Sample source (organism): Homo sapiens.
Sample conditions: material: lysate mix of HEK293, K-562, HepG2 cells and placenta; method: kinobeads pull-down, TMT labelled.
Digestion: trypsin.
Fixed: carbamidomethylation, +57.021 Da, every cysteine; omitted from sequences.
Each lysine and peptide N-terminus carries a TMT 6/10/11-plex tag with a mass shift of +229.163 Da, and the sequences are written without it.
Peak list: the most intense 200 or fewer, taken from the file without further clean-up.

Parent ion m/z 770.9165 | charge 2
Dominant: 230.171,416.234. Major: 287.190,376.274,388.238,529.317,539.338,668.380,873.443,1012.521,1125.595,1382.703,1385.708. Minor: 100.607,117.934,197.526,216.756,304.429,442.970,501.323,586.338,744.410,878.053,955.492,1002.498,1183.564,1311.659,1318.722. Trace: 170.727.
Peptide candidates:
  GEIGGTEEYK | 99%
Precursor mass error: -0.1 ppm
Share of listed intensity explained: 80%
Bond coverage: 8 of 9
Explained peaks:
* 376.274 = y1+ +K
* 539.338 = y2+ +Y
* 668.380 = y3+ +E
* 955.492 = y6+ +GTE
* 1012.521 = y7+ +G
* 1125.595 = y8+ +I
* 287.190 = b1+ +G
* 416.234 = b2+ +E
* 529.317 = b3+ +I
* 586.338 = b4+ +G
* 744.410 = b6+ +GT
* 873.443 = b7+ +E
* 1002.498 = b8+ +E
* 388.238 = a2+
* 501.323 = a3+
* 230.171 = intact tag